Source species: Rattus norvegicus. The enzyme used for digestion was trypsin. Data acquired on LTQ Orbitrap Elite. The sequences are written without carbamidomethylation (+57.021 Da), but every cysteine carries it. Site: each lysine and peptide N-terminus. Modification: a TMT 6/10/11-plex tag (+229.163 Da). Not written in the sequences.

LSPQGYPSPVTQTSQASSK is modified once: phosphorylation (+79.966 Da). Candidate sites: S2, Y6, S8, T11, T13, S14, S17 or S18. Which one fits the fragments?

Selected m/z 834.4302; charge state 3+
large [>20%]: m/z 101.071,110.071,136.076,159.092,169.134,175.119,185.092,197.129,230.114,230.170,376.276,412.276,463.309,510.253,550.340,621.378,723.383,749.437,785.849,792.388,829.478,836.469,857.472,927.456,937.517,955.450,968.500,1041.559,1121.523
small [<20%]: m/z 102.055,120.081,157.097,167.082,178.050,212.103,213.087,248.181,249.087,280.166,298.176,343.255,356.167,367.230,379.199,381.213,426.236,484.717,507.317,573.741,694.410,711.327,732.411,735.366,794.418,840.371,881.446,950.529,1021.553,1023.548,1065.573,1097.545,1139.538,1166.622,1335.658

ion(s): b2 at 510.253, b4 at 735.366 and b5 at 792.388 | fits: S2 | does not fit: Y6. There is a fit between b2 at 510.253, b5 at 792.388 and b6 at 955.450 and S2, and none between b2 at 510.253, b5 at 792.388 and b6 at 955.450 and S8. The evidence from b2 at 510.253, b5 at 792.388 and b6 at 955.450 fits S2 and not T11. The site of modification is S2; the peptide is LS[Phospho]PQGYPSPVTQTSQASSK.

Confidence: 99%
Labelled peaks: 101.071 Imm-Q | 136.076 Imm-Y | 157.097 PS-CO internal | 167.082 PS-H2O internal | 169.134 PV-CO internal | 185.092 PS internal | 197.129 PV internal | 212.103 TQ-H2O internal | 230.114 TQ internal | 230.170 cleaved tag | 280.166 PVT-H2O internal | 298.176 PVT internal | 343.255 b1 | 376.276 y1 | 381.213 PSPV internal | 412.276 b2-H3PO4 | 426.236 PVTQ internal | 463.309 y2 | 510.253 b2 | 550.340 y3 | 621.378 y4 | 694.410 b5-H3PO4 | 732.411 y5-NH3 | 735.366 b4 | 749.437 y5 | 792.388 b5 | 836.469 y6 | 857.472 b6-H3PO4 | 927.456 a6 | 937.517 y7 | 955.450 b6 | 1041.559 b8-H3PO4 | 1065.573 y8 | 1121.523 b8-H2O | 1139.538 b8 | 1166.622 y9 | 1335.658 b10